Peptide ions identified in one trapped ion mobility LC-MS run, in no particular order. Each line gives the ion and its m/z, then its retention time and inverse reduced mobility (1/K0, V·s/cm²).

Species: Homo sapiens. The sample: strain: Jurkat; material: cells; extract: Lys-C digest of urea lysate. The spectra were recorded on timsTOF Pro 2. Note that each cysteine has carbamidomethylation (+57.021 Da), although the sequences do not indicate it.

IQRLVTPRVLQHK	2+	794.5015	21.6	1.077
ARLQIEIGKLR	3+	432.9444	26.2	0.744
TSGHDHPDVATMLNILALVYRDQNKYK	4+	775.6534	44.7	0.999
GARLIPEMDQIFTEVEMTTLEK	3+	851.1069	50.6	1.062
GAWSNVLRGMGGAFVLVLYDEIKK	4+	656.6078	54.6	0.882
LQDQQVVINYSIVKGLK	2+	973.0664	35.1	1.209
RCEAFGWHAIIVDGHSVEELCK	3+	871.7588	33.5	1.049
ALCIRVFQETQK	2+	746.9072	30.0	1.055
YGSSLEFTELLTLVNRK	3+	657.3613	46.0	0.897
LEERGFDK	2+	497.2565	16.8	0.829
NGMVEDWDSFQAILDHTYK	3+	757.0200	46.1	0.995
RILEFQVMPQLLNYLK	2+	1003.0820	48.1	1.186
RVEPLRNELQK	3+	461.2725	18.6	0.792
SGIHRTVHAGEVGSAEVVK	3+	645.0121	17.8	0.933
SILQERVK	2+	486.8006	20.0	0.857
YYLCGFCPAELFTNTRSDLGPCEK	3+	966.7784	43.9	1.001
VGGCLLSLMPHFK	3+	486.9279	41.2	0.811
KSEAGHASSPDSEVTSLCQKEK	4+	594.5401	18.6	0.920
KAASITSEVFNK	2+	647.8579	24.8	0.954
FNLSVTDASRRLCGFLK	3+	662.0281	38.1	0.944
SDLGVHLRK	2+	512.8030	18.4	0.868
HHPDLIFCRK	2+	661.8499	20.0	0.963
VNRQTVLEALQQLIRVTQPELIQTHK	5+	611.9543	48.5	0.846
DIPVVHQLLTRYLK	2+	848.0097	43.0	1.139
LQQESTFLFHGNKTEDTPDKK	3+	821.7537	23.6	1.007
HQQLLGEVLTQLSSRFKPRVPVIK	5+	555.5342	42.5	0.844
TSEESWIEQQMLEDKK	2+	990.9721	32.9	1.189
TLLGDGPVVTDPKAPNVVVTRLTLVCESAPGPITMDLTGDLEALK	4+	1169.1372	49.4	1.094
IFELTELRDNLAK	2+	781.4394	37.0	1.080
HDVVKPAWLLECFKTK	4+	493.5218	34.8	0.801
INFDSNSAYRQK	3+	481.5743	21.5	0.771
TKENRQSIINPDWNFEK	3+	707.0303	29.5	0.893
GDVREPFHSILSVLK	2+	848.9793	38.3	1.101
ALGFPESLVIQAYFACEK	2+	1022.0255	50.0	1.225
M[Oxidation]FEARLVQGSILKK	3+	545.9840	27.6	0.836
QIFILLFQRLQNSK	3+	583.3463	45.0	0.866
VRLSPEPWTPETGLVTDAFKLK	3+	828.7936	40.7	1.103
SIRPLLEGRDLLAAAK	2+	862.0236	32.6	1.198
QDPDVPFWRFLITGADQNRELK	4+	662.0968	44.8	0.906
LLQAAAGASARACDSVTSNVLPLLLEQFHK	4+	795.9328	45.3	1.043
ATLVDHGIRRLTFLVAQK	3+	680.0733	33.4	0.932
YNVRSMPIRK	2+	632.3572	19.2	0.943
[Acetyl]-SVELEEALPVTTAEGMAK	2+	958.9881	44.4	1.169
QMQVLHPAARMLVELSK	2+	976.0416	33.6	1.212
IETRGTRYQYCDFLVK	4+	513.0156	28.7	0.865
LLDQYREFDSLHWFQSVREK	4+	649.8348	38.2	0.862
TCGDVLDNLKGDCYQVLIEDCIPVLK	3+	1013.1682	46.4	1.049
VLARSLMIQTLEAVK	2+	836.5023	38.2	1.125
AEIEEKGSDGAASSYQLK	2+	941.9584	21.8	1.114
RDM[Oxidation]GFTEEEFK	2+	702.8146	23.8	0.985
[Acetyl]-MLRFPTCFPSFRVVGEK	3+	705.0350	45.1	0.961
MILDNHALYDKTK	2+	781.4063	25.2	1.065
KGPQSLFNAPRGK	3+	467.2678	21.1	0.769